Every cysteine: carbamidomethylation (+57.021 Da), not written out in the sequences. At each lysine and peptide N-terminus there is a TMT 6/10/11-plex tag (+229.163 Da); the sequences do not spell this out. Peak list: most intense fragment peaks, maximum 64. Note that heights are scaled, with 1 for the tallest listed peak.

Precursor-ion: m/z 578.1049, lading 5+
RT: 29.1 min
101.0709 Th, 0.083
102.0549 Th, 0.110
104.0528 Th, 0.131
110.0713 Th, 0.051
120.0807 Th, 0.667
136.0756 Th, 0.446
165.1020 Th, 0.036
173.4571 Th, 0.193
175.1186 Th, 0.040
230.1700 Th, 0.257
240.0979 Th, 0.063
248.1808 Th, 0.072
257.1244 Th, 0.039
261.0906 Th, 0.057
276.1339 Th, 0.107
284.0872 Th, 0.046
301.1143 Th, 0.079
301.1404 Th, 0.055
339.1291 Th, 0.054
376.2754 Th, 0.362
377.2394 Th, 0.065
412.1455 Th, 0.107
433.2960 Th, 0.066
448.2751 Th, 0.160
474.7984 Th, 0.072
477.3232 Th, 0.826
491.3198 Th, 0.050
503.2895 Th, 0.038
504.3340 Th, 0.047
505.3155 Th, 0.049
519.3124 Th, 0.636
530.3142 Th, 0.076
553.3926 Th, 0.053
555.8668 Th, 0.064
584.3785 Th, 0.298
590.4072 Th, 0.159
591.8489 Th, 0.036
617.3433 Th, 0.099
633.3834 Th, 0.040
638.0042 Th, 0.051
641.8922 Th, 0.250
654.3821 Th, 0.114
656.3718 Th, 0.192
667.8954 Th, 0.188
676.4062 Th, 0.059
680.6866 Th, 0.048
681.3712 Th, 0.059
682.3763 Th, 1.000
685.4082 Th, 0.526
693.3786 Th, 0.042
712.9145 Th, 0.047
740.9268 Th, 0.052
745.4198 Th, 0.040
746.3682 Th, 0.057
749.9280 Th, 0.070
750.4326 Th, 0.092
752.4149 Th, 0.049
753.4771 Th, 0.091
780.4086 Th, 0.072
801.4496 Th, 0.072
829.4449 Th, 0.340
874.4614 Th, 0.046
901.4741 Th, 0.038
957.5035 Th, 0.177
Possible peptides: {"FAAYFQQGDMESN[Deamidated]GKYITK": "secure"}
Monoisotopic mass: 2885.4878 Da | Precursor error: +0.1 ppm | Explained intensity: 80% | Backbone bonds with an ion: 16 of 18 | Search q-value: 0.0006 | Residues whose order the peaks leave open: G8-M10
What each peak is: Q immonium (101.0709) | E immonium (102.0549) | M immonium (104.0528) | F immonium (120.0807) | Y immonium (136.0756) | tag ion (230.1700) | QQ internal (257.1244) | ME internal (261.0906) | FQ internal (276.1339) | QGD internal (301.1143) | y1 (376.2754) | b1 (377.2394) | b2 (448.2751) | y2 (477.3232) | a3 (491.3198) | b3 (519.3124) | N[Deamidated]GK internal (530.3142) | y5(2+) (555.8668) | y6(2+) (584.3785) | y3 (590.4072) | SN[Deamidated]GK internal (617.3433) | y7-17(2+) (633.3834) | y7(2+) (641.8922) | a4 (654.3821) | y8-18(2+) (676.4062) | b4 (682.3763) | y8(2+) (685.4082) | N[Deamidated]GKY internal (693.3786) | y9-18(2+) (740.9268) | y9(2+) (749.9280) | y9(2+) iso1 (750.4326) | y4 (753.4771) | a5 (801.4496) | b5 (829.4449) | y12(2+) (901.4741) | b6 (957.5035)

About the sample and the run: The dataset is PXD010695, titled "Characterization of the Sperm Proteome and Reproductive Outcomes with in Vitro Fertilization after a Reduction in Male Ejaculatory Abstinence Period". This one is from Homo sapiens. The digest was prepared with trypsin. Instrument: Orbitrap Fusion (fragmentation by HCD).